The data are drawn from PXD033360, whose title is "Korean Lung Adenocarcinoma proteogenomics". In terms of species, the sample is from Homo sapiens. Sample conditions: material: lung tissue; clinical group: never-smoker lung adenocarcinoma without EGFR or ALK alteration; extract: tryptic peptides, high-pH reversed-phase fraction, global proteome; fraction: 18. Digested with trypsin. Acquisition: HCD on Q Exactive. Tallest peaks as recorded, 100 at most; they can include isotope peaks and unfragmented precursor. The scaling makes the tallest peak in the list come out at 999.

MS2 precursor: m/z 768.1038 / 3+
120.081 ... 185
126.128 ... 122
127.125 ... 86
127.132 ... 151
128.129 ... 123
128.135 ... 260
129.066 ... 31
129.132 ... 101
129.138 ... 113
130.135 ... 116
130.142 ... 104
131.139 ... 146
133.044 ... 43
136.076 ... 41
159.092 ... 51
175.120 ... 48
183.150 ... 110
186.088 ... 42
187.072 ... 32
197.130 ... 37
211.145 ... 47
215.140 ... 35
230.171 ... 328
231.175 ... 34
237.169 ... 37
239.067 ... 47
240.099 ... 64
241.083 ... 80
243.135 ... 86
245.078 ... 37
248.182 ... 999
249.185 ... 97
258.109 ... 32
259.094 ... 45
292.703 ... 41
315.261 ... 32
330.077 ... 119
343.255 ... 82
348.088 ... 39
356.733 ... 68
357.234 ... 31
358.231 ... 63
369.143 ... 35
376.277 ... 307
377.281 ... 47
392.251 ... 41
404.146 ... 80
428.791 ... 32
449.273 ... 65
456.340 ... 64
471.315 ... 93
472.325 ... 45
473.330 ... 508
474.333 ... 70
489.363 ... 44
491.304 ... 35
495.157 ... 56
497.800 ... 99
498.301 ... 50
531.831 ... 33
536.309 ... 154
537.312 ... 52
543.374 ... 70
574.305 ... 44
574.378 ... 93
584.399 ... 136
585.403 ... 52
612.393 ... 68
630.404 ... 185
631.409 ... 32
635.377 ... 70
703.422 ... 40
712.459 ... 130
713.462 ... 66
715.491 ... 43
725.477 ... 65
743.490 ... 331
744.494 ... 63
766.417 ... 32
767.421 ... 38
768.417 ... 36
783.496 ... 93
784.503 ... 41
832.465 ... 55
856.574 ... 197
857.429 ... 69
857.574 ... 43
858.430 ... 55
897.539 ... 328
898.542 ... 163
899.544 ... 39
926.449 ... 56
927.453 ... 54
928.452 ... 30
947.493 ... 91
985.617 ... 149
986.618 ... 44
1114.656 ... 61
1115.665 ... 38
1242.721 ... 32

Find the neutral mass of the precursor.
2301.290 Da [(m/z − 1.00728) × 3].

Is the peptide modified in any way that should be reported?
Yes. To report: a TMT 6/10/11-plex tag on the N-terminus and a TMT 6/10/11-plex tag on K16.

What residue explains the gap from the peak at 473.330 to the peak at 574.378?
The residue mass of threonine (T) is 101.048, which matches the gap of 101.048.

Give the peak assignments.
[(126.128, "tag reporter"), (127.125, "tag reporter"), (127.132, "tag reporter"), (128.129, "tag reporter"), (128.135, "tag reporter"), (129.132, "tag reporter"), (129.138, "tag reporter"), (130.135, "tag reporter"), (130.142, "tag reporter"), (131.139, "tag reporter"), (230.171, "intact tag"), (231.175, "intact tag isotope"), (237.169, "y2(2+)"), (315.261, "a1"), (343.255, "b1"), (376.277, "y1"), (377.281, "y1 isotope"), (456.340, "b2"), (473.330, "y2"), (474.333, "y2 isotope"), (543.374, "b3"), (574.378, "y3"), (612.393, "b4-H2O"), (630.404, "b4"), (631.409, "b4 isotope"), (703.422, "y4"), (715.491, "a5"), (725.477, "b5-H2O"), (743.490, "b5"), (744.494, "b5 isotope"), (832.465, "y5"), (856.574, "b6"), (857.574, "b6 isotope"), (947.493, "y6"), (985.617, "b7"), (986.618, "b7 isotope"), (1114.656, "b8"), (1115.665, "b8 isotope"), (1242.721, "b9")]

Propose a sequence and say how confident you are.
[TMT6plex]-LLSSILEEQLDEETPK[TMT6plex] (confidence 0.90)

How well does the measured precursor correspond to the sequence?
With a calculated m/z of 768.0980, the error comes to +7.6 ppm.

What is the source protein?
Sacsin (SACS, Q9NZJ4), residues 3973 to 3988.

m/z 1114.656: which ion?
mz=1114.656; ion=b8; description=the first 8 residues (LLSSILEE), charge 1+

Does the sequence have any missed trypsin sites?
No.